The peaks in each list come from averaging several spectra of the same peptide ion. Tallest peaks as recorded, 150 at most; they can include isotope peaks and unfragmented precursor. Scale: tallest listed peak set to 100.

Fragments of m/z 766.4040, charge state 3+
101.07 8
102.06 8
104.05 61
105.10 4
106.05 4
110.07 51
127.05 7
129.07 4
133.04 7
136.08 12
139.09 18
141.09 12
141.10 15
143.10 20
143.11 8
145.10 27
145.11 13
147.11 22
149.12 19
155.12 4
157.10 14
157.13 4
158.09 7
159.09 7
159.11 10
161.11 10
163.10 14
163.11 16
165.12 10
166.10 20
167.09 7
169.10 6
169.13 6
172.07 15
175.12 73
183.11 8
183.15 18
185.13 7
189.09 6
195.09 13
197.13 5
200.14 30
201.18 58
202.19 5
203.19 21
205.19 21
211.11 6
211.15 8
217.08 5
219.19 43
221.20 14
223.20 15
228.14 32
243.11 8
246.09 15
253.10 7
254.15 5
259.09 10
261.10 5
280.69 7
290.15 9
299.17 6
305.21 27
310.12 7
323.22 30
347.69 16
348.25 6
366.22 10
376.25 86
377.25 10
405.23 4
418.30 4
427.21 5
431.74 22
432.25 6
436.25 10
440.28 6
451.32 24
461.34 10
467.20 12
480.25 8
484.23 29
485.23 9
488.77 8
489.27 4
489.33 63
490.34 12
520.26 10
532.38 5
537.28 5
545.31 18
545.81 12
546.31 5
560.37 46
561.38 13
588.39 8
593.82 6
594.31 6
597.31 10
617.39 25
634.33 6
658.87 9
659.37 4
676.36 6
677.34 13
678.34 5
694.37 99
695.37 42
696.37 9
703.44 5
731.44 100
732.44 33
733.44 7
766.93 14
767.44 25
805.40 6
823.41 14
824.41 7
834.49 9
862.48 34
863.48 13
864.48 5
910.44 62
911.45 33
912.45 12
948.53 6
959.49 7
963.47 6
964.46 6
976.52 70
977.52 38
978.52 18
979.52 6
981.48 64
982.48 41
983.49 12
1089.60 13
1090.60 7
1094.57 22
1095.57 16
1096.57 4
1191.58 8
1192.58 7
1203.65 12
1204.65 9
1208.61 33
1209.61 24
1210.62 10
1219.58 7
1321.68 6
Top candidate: [iTRAQ8plex]-ALAGNMNINLASEPIGHDR [0.99]
Chemical formula: C90[13C]7H161N30[15N]O31S; Explained intensity: 69%; Bonds covered: 18 of 18; From protein: Aconitate hydratase A (acnA, P25516); Position in protein: 559-577; Taxon: Escherichia coli; Residues the ladder does not order: none
Marked peaks: b5 731.44; y6 694.37; b1 376.25; y1 175.12; b7 976.52; y9 981.48; b2 489.33; y8 910.44; immonium M 104.05; immonium H 110.07; b3 560.37; y6 isotope 695.37; y9 isotope 982.48; b7 isotope 977.52; b6 862.48; y11 1208.61; b5 isotope 732.44; y8 isotope 911.45; internal NI 228.14; internal NI-CO 200.14; y4 484.23; whole tag 305.21; b4 617.39; y11 isotope 1209.61; y10 1094.57; b7 2nd isotope 978.52; internal PI-CO 183.15; y10 isotope 1095.57; y6 2+ 347.69; internal NM 246.09; internal GN 172.07; y7 823.41; b6 isotope 863.48; b3 isotope 561.38; internal GH 195.09; y6-NH3 677.34; b8 1089.60; b2 isotope 490.34; y9 2nd isotope 983.49; b9 1203.65; y8 2nd isotope 912.45; y4-NH3 467.20; y11 2nd isotope 1210.62; a2 461.34; internal PIGHD 520.26; y5 597.31; b1 isotope 377.25; y4 isotope 485.23; b9 isotope 1204.65; y2 290.15; y6 2nd isotope 696.37; a6 834.49; internal AG-CO 101.07; y11-NH3 1191.58; internal PI 211.15; immonium E 102.06; internal AGN 243.11; internal GH-CO 167.09; internal GHD 310.12; internal LA 185.13; y7 isotope 824.41; b7-NH3 959.49; b8 isotope 1090.60; y1-NH3 158.09; internal HD 253.10; y11-NH3 isotope 1192.58; b5 2nd isotope 733.44; y9-NH3 964.46; y9-H2O 963.47; y12 1321.68; a1 348.25; y7-H2O 805.40; b7 3rd isotope 979.52; y6-H2O 676.36; internal SE-CO 189.09; a7 948.53; internal NLA 299.17; b6 2nd isotope 864.48; y6-NH3 isotope 678.34; y3 427.21; a5 703.44; internal SE 217.08; a3 532.38; internal AG 129.07; y10 2nd isotope 1096.57; internal LA-CO 157.13; internal PIGH 405.23

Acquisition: Organism(s): Escherichia coli. Tandem mass spectra were obtained by HCD.